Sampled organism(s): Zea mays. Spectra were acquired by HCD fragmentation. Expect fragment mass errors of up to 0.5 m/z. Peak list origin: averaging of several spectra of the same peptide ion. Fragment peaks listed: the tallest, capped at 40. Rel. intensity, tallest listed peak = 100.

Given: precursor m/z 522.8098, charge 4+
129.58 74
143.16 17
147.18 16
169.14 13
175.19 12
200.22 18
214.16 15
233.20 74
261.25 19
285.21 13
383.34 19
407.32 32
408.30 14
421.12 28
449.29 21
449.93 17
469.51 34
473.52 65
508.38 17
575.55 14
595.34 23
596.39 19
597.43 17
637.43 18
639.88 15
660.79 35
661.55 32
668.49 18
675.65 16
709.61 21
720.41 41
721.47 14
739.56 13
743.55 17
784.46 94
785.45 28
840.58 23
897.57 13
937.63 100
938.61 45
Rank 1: KKPATAAAAAAAKPPPASVELK (prob. 99%)
Modifications: none
Monoisotopic mass: 2087.2103 Da
Share of listed intensity explained: 41%
Backbone bonds with an ion: 9 of 21
Order taken from the database: P3-A7, A10-K13, P16-A17, S18-L21
Assignments: 147.18 y1 | 575.55 y5 | 743.55 y7 | 840.58 y8 | 937.63 y9 | 469.51 y9²⁺ | 639.88 y13²⁺ | 675.65 y14²⁺ | 129.58 b2²⁺ | 668.49 b7 | 739.56 b8 | 407.32 b4-H2O | 508.38 b5-H2O | 421.12 y8²⁺ or y13-H2O³⁺ | 938.61 y9 M+1